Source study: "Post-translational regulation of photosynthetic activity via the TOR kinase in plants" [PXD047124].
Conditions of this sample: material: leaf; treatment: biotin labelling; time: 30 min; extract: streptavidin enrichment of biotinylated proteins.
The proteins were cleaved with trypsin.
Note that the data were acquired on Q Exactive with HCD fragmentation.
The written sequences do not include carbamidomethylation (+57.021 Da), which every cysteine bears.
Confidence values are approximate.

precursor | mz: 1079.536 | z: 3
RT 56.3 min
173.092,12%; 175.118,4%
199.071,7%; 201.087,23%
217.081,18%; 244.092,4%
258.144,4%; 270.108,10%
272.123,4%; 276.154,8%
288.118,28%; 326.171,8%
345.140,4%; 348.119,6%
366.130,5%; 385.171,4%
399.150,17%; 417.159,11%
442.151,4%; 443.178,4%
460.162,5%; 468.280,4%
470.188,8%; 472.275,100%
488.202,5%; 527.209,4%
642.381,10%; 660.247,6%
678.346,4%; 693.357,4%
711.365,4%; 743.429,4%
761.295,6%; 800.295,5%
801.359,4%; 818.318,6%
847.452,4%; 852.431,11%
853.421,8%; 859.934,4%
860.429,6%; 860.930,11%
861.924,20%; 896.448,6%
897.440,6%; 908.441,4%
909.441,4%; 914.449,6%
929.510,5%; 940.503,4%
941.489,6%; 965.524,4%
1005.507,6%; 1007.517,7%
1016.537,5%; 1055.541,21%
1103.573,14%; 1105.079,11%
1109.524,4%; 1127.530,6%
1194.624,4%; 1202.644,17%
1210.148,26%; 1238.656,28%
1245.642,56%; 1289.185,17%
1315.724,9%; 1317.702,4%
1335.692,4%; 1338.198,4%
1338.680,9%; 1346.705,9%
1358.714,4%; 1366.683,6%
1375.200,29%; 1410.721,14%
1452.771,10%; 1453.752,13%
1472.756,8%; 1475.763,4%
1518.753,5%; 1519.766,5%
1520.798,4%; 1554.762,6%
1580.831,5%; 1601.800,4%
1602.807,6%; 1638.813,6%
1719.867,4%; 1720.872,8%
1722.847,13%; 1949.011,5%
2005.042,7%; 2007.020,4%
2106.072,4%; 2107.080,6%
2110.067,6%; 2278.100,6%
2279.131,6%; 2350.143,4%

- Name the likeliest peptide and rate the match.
  AESEAGDTGPLVTEADIQHIVSSWTGIPVEK - 99%

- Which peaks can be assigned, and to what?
  276.154 (y2), 472.275 (y4), 642.381 (y6), 743.429 (y7), 929.510 (y8), 1016.537 (y9), 1103.573 (y10), 1202.644 (y11), 1315.724 (y12), 1452.771 (y13), 1580.831 (y14), 847.452 (y15 2+), 940.503 (y17 2+), 2110.067 (y19), 1055.541 (y19 2+), 1105.079 (y20 2+), 1210.148 (y22 2+), 1238.656 (y23 2+), 1289.185 (y24 2+), 1346.705 (y25 2+), 1375.200 (y26 2+), 1410.721 (y27 2+), 1518.753 (y29 2+), 201.087 (b2), 288.118 (b3), 417.159 (b4), 488.202 (b5), 660.247 (b7), 761.295 (b8), 818.318 (b9), 1127.530 (b12), 258.144 (y2-H2O), 1338.198 (y25-NH3 2+), 1366.683 (y26-NH3 2+), 270.108 (b3-H2O), 399.150 (b4-H2O), 470.188 (b5-H2O), 527.209 (b6-H2O), 800.295 (b9-H2O), 1109.524 (b12-H2O), 173.092 (a2), 199.071 (int ES-H2O), 217.081 (int ES), 244.092 (int AGD), 326.171 (int PVE), 345.140 (int SEAG)

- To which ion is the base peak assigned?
  The m/z 472.275 peak is y4, meaning the last 4 residues (PVEK), charge 1+.